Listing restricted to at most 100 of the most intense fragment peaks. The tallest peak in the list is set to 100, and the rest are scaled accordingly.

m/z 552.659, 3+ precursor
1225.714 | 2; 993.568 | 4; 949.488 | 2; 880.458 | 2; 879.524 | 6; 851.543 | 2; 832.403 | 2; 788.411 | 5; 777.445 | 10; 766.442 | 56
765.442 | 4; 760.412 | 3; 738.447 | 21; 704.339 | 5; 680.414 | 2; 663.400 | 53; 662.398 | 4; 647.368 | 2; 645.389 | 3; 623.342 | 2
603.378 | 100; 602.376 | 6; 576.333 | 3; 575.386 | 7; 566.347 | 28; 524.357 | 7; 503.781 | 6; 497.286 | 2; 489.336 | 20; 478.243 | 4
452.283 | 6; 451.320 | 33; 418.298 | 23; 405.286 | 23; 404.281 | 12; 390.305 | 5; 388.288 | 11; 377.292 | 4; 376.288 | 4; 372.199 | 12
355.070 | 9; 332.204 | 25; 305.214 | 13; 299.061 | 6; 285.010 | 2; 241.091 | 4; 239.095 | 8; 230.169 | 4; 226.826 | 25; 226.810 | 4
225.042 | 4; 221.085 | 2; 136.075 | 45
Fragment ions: {"y1+ +K[TMTpro]": 451.320, "y2+ +D": 566.347, "y3+ +P": 663.400, "y3++": 332.204, "y4+ +N": 777.445, "b1+ +[TMTpro]-L": 418.298, "b2+ +A": 489.336, "b3+ +N": 603.378, "b4+ +Y": 766.442, "b5+ +L": 879.524, "b6+ +N": 993.568, "y3-H2O+": 645.389, "y4-NH3+": 760.412, "a1+": 390.305, "a3+": 575.386, "a4+": 738.447, "immonium Y": 136.075, "intact tag": 305.214}
Rank 1: [TMTpro]-LANYLNPDK[TMTpro]
Match probability: 0.99
Modifications: a TMTpro tag on the N-terminus and a TMTpro tag on K9 | Formula: C63[13C]14H124N14[15N]4O21 | Bonds covered: 8 of 8 | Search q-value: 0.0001 | Residues the ladder does not order: none

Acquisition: Peptides were generated by digestion with trypsin. Instrument of acquisition: Orbitrap Fusion Lumos.